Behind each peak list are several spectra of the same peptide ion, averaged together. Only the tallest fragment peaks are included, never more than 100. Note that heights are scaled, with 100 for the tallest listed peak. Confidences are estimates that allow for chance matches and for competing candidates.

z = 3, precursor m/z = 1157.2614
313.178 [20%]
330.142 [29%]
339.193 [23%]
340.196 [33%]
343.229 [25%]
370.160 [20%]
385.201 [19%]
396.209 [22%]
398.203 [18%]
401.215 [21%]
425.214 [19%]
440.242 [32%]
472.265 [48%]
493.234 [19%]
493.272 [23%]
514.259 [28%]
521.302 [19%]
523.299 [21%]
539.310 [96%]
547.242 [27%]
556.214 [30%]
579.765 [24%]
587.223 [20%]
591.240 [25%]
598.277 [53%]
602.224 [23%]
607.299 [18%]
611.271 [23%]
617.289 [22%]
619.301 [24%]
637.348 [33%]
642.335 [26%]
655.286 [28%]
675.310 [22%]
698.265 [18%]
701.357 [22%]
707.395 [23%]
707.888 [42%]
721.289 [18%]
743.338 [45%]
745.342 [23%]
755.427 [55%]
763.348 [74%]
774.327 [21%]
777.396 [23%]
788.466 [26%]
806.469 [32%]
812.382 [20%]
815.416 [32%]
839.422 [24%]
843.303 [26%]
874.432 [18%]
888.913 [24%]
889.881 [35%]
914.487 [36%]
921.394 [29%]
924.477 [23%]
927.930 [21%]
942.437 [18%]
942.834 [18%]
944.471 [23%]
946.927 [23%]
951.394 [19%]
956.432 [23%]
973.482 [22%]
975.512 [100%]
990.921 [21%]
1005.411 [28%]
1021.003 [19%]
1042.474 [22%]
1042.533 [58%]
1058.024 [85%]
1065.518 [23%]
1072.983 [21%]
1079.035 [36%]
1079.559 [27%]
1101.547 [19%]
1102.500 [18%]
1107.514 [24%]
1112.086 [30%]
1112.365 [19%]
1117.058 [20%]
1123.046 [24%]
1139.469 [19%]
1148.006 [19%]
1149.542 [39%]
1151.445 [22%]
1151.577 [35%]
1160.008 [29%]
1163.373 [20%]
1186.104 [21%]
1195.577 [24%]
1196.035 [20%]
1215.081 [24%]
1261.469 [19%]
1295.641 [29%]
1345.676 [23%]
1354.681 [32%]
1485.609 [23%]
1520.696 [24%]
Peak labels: 343.229 [y3 +PVK], 472.265 [y4 +E], 815.416 [y7 +NQT], 914.487 [y8 +V], 1042.533 [y9 +Q], 975.512 [y18^2], 385.201 [b4], 763.348 [b8], 973.482 [b10 +PL], 1101.547 [b11 +Q], 1520.696 [b16], 1345.676 [y26-17^2], 598.277 [b7-18], 745.342 [b8-18], 1151.577 [p-17^3], 313.178 [ALQ internal], 339.193 [PLQ internal], 637.348 [PPETIV internal]
Leading candidate: SVPTSGSFPLQSSSSAPPETIVSALQVNQTEPVK - 0.90
Modified residues: none
Order not shown by the fragments: S1-T4, S5-F8, P9-L10, S12-A16, P17-L25, N28-T30, P32-K34

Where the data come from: Species sampled: Zea mays. MS/MS fragmentation: CID.